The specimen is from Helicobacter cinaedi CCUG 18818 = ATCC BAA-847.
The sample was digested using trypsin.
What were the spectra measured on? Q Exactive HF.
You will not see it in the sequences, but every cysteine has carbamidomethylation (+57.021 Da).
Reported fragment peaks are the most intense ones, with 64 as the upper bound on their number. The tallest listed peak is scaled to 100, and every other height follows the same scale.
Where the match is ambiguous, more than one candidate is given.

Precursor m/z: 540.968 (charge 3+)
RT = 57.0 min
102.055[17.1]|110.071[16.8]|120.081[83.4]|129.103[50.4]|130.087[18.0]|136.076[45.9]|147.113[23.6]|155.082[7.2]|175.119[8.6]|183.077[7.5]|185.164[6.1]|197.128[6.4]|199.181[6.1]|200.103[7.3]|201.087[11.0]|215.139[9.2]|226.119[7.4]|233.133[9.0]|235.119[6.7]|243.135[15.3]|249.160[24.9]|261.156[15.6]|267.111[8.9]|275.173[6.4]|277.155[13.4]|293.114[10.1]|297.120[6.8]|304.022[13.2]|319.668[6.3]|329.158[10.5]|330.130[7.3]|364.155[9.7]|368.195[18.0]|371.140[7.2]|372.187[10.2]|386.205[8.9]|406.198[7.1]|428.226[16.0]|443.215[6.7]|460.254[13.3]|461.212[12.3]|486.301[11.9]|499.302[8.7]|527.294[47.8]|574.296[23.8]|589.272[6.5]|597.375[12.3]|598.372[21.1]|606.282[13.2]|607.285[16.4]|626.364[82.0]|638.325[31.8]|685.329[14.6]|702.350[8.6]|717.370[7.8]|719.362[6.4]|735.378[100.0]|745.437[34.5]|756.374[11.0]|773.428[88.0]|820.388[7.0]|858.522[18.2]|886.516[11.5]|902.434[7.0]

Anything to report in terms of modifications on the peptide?
No, none.

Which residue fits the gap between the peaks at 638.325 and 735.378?
The distance between the peaks is 97.053, which fits the residue mass of proline (P), 97.053.

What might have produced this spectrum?
RGDVVVFIPPHEQK - 0.99

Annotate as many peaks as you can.
102.055 = Imm-E; 110.071 = Imm-H; 120.081 = Imm-F; 129.103 = y1-H2O; 130.087 = y1-NH3; 147.113 = y1; 235.119 = internal-PH; 267.111 = internal-HE; 275.173 = y2; 319.668 = y5++; 329.158 = b3; 368.195 = y6++; 386.205 = y3-H2O; 428.226 = b4; 461.212 = internal-PPHE; 499.302 = a5; 527.294 = b5; 589.272 = internal-PPHEQ; 598.372 = a6; 626.364 = b6; 638.325 = y5; 717.370 = y6-H2O; 735.378 = y6; 745.437 = a7; 773.428 = b7; 858.522 = a8; 886.516 = b8

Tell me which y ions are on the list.
y1, y2, y5 and y6.